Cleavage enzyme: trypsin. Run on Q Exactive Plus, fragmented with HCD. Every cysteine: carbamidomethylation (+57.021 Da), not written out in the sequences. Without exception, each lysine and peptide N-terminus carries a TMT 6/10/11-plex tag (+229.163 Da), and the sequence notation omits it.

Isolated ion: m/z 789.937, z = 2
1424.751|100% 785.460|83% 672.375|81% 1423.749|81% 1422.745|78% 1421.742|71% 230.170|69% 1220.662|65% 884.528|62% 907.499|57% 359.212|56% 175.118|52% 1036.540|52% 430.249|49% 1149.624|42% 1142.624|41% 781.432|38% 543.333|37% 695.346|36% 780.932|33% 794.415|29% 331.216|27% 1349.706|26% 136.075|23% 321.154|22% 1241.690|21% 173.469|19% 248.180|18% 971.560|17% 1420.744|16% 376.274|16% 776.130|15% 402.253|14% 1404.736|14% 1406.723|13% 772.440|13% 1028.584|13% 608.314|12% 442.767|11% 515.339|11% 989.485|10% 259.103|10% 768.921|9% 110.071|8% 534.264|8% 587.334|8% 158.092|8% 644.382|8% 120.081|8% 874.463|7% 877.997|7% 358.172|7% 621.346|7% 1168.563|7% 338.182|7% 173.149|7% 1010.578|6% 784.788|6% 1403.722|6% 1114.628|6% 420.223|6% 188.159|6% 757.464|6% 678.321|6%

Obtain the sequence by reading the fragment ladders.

The precursor ion at m/z 789.937 carries charge 2+, so its neutral mass is 1577.859 Da.

y ladder as read from the C-terminus, with water plus a proton (19.018) as the base:
y1 175.118: +156.100 = R
y2 338.182: +163.064 = Y
y 608.314: +270.132 = possibly N + R (order not shown)
y 695.346: +87.032 = S
y 794.415: +99.069 = V
y 907.499: +113.084 = L/I
y 1036.540: +129.041 = E
y 1149.624: +113.084 = L/I
y 1220.662: +71.038 = A
From the final y ion to the whole peptide (MH+): 358.20 = E with the terminal +229.16

Take a proton (1.007) as the start and read the b series from the N-terminus:
b1 359.212: +358.205 = E with the terminal +229.16
b2 430.249: +71.037 = A
b3 543.333: +113.084 = L/I
b4 672.375: +129.042 = E
b5 785.460: +113.085 = L/I
b6 884.528: +99.068 = V
b7 971.560: +87.032 = S
b8 1028.584: +57.024 = G
b9 1142.624: +114.040 = N
b10 1241.690: +99.066 = V
The last b ion falls 319.17 short of MH+ minus water, which corresponds to possibly R + Y (order not shown)

The matching sequence is EALELVSGNVYR, which has a calculated mass of 1577.862 Da. The masses do not tell L from I, so that choice is not read from the ladders.

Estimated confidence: 0.99
Marked peaks: imm. Y (136.08), y1-NH3 (158.09), y1 (175.12), whole tag (230.17), internal-SGN (259.10), y2-NH3 (321.15), a1 (331.22), y2 (338.18), internal-VSGN (358.17), b1 (359.21), a2 (402.25), y3-NH3 (420.22), b2 (430.25), a3 (515.34), y4-NH3 (534.26), b3 (543.33), y5 (608.31), a4 (644.38), b4 (672.38), y6-NH3 (678.32), y6 (695.35), a5 (757.46), precursor-H2O 2+ (780.93), precursor-H2O 2+ isotope (781.43), b5 (785.46), y7 (794.42), b6 (884.53), y8 (907.50), b7 (971.56), b8-H2O (1010.58), b8 (1028.58), y9 (1036.54), a9 (1114.63), b9 (1142.62), y10 (1149.62), y11 (1220.66), b10 (1241.69)